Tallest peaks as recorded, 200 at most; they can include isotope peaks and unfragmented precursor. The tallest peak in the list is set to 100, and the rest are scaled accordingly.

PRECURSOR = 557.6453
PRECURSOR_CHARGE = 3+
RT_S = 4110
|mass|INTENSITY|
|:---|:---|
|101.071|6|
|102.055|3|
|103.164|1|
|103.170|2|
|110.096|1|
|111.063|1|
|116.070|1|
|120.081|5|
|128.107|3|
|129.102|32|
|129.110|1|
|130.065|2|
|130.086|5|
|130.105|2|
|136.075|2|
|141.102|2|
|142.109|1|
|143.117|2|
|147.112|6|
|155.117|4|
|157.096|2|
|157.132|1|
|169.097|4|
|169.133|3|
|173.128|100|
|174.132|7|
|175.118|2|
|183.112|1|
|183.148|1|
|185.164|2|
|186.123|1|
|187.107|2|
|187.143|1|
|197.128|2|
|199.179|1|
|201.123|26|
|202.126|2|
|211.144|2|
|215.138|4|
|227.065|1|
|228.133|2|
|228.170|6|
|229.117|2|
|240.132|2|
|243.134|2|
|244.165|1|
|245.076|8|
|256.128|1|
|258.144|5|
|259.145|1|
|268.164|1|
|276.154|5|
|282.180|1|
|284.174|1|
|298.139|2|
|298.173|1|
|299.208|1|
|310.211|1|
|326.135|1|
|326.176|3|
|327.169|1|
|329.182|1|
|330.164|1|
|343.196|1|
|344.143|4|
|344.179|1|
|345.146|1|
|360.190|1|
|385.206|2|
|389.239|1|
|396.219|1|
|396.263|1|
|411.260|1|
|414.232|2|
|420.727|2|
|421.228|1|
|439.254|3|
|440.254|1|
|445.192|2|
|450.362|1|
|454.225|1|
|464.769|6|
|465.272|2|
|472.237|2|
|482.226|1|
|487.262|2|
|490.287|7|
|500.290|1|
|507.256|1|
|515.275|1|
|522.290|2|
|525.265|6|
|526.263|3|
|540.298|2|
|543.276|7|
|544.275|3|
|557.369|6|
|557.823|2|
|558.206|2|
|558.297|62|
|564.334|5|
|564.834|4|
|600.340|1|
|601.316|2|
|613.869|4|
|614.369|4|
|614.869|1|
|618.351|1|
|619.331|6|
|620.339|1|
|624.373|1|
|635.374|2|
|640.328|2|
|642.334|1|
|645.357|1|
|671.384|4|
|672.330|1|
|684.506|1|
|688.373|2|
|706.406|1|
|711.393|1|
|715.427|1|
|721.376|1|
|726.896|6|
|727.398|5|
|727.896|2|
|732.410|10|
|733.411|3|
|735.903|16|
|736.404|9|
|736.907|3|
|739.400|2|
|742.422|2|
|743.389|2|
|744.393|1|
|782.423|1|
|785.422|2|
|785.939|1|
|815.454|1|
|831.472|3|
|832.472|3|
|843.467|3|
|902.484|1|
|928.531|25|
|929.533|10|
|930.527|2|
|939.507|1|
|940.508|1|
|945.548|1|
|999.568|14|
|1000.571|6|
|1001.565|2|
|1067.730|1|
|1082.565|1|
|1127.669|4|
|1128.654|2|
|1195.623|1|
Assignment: TVEDVKAPVIETIEK 99%
Mods: none; Elemental formula: C74H127N17O26; Calculated monoisotopic mass: 1669.9138 Da; Matched intensity: 67%; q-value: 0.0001; Neutral mass: 1669.914 Da; Residues the ladder does not order: T1-V2
Marked peaks:
* 147.112 = y1 +K
* 276.154 = y2 +E
* 389.239 = y3 +I
* 490.287 = y4 +T
* 619.331 = y5 +E
* 732.410 = y6 +I
* 831.472 = y7 +V
* 928.531 = y8 +P
* 464.769 = y8^2
* 999.568 = y9 +A
* 500.290 = y9^2
* 1127.669 = y10 +K
* 564.334 = y10^2
* 613.869 = y11^2 +V
* 671.384 = y12^2 +D
* 735.903 = y13^2 +E
* 201.123 = b2 +TV
* 330.164 = b3 +E
* 445.192 = b4 +D
* 743.389 = b7 +VKA
* 420.727 = b8^2 +P
* 939.507 = b9 +V
* 129.102 = y1-H2O
* 130.086 = y1-NH3
* 258.144 = y2-H2O
* 601.316 = y5-H2O
* 726.896 = y13-H2O^2
* 183.112 = b2-H2O
* 173.128 = a2
* 141.102 = int(AP-CO)
* 169.097 = int(AP)
* 169.133 = int(PV-CO)
* 187.143 = int(TI-CO)
* 197.128 = int(PV)
* 215.138 = int(TI)
* 227.065 = int(ED-H2O)
* 228.170 = int(VK)
* 229.117 = int(VE)
* 243.134 = int(IE)
* 245.076 = int(ED)
* 268.164 = int(APV)
* 299.208 = int(VKA)
* 310.211 = int(PVI)
* 326.135 = int(VED-H2O)
* 343.196 = int(DVK)
* 344.143 = int(VED)
* 344.179 = int(IET)
* 414.232 = int(DVKA)
* 439.254 = int(PVIE)
* 472.237 = int(EDVK)
* 540.298 = int(PVIET)
* 102.055 = Imm-E
* 174.132 = a2+i
* 202.126 = b2+i
* 259.145 = y2-H2O+i
* 345.146 = int(VED)+i
* 421.228 = b8^2+i
* 440.254 = int(PVIE)+i
* 465.272 = y8^2+i
* 564.834 = y10^2+i
* 614.369 = y11^2+i
* 614.869 = y11^2+2i
* 620.339 = y5+i
* 727.398 = y13-H2O^2+i
* 727.896 = y13-H2O^2+2i
* 733.411 = y6+i
* 736.404 = y13^2+i
* 736.907 = y13^2+2i
* 744.393 = b7+i
* 832.472 = y7+i
* 929.533 = y8+i
* 940.508 = b9+i
* 1000.571 = y9+i

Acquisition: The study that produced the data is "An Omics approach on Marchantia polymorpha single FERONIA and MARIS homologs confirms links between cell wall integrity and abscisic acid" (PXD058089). Sample source (organism): Marchantia polymorpha. Experimental condition: run type: fraction series; material: thallus with rhizoids; pooled conditions: Tak-1, Tak-2, Mpfer-1, Mpmri-1; extract: strong cation exchange fractionation; fraction: SCX fraction 6. The digesting enzyme was trypsin. Data were collected with HCD fragmentation on Q Exactive Plus.